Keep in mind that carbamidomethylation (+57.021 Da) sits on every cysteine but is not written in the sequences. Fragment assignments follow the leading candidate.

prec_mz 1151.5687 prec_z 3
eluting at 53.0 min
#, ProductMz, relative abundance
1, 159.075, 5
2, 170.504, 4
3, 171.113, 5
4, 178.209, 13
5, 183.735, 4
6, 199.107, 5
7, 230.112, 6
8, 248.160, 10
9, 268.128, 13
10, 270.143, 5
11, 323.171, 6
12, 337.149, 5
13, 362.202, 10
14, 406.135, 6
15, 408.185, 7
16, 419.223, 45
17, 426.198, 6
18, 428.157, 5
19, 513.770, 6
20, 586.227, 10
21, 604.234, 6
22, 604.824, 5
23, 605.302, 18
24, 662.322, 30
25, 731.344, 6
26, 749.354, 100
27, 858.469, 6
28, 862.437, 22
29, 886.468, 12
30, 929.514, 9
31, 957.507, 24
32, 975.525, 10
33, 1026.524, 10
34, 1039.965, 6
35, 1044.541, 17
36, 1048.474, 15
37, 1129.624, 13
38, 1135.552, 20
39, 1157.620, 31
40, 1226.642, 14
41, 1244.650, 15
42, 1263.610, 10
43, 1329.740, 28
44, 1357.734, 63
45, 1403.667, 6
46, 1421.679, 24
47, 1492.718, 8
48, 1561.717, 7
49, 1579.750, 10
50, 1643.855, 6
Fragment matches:
248.160 y2 +TK
362.202 y3 +N
419.223 y4 +G
605.302 y5 +W
662.322 y6 +G
749.354 y7 +S
862.437 y8 +I
975.525 y9 +L
1135.552 y10 +C
1263.610 y11 +Q
1421.679 y13 +GT
1492.718 y14 +A
1579.750 y15 +S
1048.474 y20++
159.075 b2 +SA
230.112 b3 +A
886.468 b9
957.507 b10 +A
1044.541 b11 +S
1157.620 b12 +I
1244.650 b13 +S
1357.734 b14 +L
731.344 y7-H2O
1403.667 y13-H2O
1039.965 y20-NH3++
1026.524 b11-H2O
513.770 b11-H2O++
1226.642 b13-H2O
929.514 a10
1129.624 a12
1329.740 a14
171.113 VA internal
199.107 PT internal
406.135 SCAS internal
604.234 PTSCAS internal
Candidate peptides: {"SAASLNSRVASISLPTSCASAGTQCLISGWGNTK": 0.99}
Molecular formula: C143H238N44O51S2
Calculated monoisotopic mass: 3451.6824 Da
Precursor error: +0.5 ppm
Intensity explained: 86%
Cleavages seen: 21 of 33
Precursor neutral mass: 3451.684 Da
Order not fixed by the main ion series: S1-A2, S4-V9, P15-A19, G22-T23, T33-K34

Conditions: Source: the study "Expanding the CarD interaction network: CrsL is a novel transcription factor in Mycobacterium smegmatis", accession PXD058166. Source species: Mycolicibacterium smegmatis. Sample conditions: material: cells; genotype: wild type (untagged); time: exponential phase (6 h); medium: Middlebrook 7H9 with 0.2% glycerol and 0.05% Tween 80; extract: anti-FLAG immunoprecipitation eluate. Peptides were produced with trypsin as the protease. Fragmentation was carried out by HCD, with Orbitrap Fusion Lumos as the instrument.